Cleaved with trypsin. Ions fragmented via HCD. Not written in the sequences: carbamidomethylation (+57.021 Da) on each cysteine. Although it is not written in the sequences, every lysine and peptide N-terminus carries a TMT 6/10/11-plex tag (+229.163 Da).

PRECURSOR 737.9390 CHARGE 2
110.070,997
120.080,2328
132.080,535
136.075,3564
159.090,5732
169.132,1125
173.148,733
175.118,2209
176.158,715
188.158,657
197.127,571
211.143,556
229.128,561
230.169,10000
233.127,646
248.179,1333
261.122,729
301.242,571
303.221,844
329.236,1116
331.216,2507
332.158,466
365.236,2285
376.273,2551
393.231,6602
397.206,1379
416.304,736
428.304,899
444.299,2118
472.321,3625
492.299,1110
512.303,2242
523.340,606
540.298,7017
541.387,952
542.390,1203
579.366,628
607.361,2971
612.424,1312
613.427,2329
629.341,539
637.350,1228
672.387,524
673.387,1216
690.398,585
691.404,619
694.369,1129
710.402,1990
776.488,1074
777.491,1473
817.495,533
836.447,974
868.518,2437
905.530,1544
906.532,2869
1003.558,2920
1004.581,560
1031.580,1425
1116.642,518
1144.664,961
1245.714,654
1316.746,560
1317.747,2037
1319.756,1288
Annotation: y1 +R 175.12; y4 +LLA 472.32; y8 868.52; y9 +Y 1031.58; y10 +I 1144.66; b1 +T 331.22; b2 +I 444.30; b3 +Y 607.36; b5 +PL 817.50; b7 +AD 1003.56; b8 +L 1116.64; y2-NH3 229.13; a1 303.22; a2 416.30; a3 579.37; PLAD internal 397.21; imm Y 136.08; tag ion 230.17
Best hit: TIYPLADLLAR [0.99]
Modifications: only the fixed ones | Molecular formula: C66[13C]4H116N15[15N]O18 | Error: -8.4 ppm | Bond coverage: 7 of 10 | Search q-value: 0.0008 | Stretches of unproven order: P4-L5, A6-D7, L9-A10